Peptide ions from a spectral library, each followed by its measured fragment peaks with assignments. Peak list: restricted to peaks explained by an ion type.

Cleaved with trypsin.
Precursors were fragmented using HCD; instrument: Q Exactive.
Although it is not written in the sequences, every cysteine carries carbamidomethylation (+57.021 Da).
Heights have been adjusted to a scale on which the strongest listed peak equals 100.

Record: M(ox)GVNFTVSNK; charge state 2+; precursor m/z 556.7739
	120.0816 Th / 12.3 (imm. F)
	129.1026 Th / 54.9 (y_1-H2O)
	130.0868 Th / 12.3 (y_1-NH3)
	141.0663 Th / 10.3 (b_2-CH4SO)
	147.1131 Th / 23.3 (y_1)
	177.0696 Th / 23.9 (a_2)
	201.1246 Th / 3.2 (TV internal)
	205.0644 Th / 68.7 (b_2)
	234.1244 Th / 4.5 (NF-CO internal)
	240.1344 Th / 31.3 (b_3-CH4SO)
	244.1300 Th / 9.9 (y_2-NH3)
	261.1560 Th / 19.9 (y_2)
	262.1191 Th / 9.3 (NF internal)
	276.1373 Th / 22.7 (a_3)
	304.1334 Th / 78.8 (b_3)
	330.1818 Th / 3.2 (y_3-H2O)
	331.1618 Th / 8.0 (y_3-NH3)
	345.1545 Th / 14.3 (NFT-H2O internal)
	348.1887 Th / 73.3 (y_3)
	354.1789 Th / 4.6 (b_4-CH4SO)
	363.1685 Th / 4.7 (NFT internal)
	418.1740 Th / 4.4 (b_4)
	447.2569 Th / 29.9 (y_4)
	462.2369 Th / 2.8 (VNFT internal)
	501.2479 Th / 4.7 (b_5-CH4SO)
	524.7753 Th / 44.3 (prec-CH4SO++)
	548.3072 Th / 44.1 (y_5)
	565.2417 Th / 3.6 (b_5)
	602.2928 Th / 3.0 (b_6-CH4SO)
	695.3708 Th / 40.4 (y_6)
	701.3653 Th / 2.6 (b_7-CH4SO)
	791.4105 Th / 3.8 (y_7-H2O)
	792.3900 Th / 12.3 (y_7-NH3)
	809.4155 Th / 100.0 (y_7)
	908.4902 Th / 16.8 (y_8)
	965.5059 Th / 23.5 (y_9)
Confidence: 99%

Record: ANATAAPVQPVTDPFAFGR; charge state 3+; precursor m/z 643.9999
	101.0716 Th / 33.3 (imm. Q)
	120.0812 Th / 40.0 (imm. F)
	169.0615 Th / 8.3 (b_2-NH3)
	175.1190 Th / 20.4 (y_1)
	186.0876 Th / 28.8 (b_2)
	257.1252 Th / 9.9 (b_3)
	325.1872 Th / 38.0 (PVQ internal)
	347.6888 Th / 10.1 (y_6++)
	396.2263 Th / 8.8 (APVQ internal)
	429.2071 Th / 7.7 (b_5)
	482.2401 Th / 12.0 (b_6-H2O)
	483.2220 Th / 13.4 (b_6-NH3)
	500.2479 Th / 18.2 (b_6)
	553.7862 Th / 9.1 (y_10++)
	597.3092 Th / 10.4 (b_7)
	608.8123 Th / 10.2 (y_11-H2O++)
	609.3054 Th / 7.7 (y_11-NH3++)
	679.3466 Th / 13.7 (b_8-NH3)
	694.3680 Th / 100.0 (y_6)
	809.3876 Th / 11.0 (y_7)
	824.4154 Th / 8.1 (b_9)
	910.4394 Th / 40.5 (y_8)
	1009.5087 Th / 7.8 (y_9)
	1106.5643 Th / 76.0 (y_10)
Confidence: 99%

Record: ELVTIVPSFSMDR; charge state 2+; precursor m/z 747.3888
	102.0556 Th / 2.0 (a_1)
	120.0811 Th / 10.9 (imm. F)
	169.1340 Th / 2.8 (VP-CO internal)
	173.1283 Th / 2.4 (VT-CO internal)
	175.1193 Th / 14.5 (y_1)
	183.1133 Th / 3.3 (VT-H2O internal)
	185.1646 Th / 2.3 (LV-CO internal)
	197.1290 Th / 5.2 (VP internal)
	201.1234 Th / 7.4 (VT internal)
	213.1598 Th / 2.0 (LV internal)
	215.1394 Th / 29.2 (a_2)
	225.1227 Th / 4.5 (b_2-H2O)
	243.1343 Th / 33.9 (b_2)
	314.2071 Th / 6.3 (a_3)
	324.1916 Th / 3.9 (b_3-H2O)
	342.2034 Th / 9.0 (b_3)
	420.1902 Th / 4.0 (y_7++)
	425.2401 Th / 25.6 (b_4-H2O)
	443.2514 Th / 11.0 (b_4)
	508.2206 Th / 1.8 (y_4)
	528.3417 Th / 2.1 (a_5)
	538.3246 Th / 13.8 (b_5-H2O)
	556.3373 Th / 4.9 (b_5)
	637.3903 Th / 2.1 (b_6-H2O)
	742.3170 Th / 3.1 (y_6)
	821.3683 Th / 2.2 (y_7-H2O)
	822.3528 Th / 3.7 (y_7-NH3)
	839.3722 Th / 100.0 (y_7)
	938.4404 Th / 49.3 (y_8)
	1051.5254 Th / 18.8 (y_9)
	1152.5732 Th / 37.4 (y_10)
	1251.6498 Th / 7.7 (y_11)
Confidence: 99%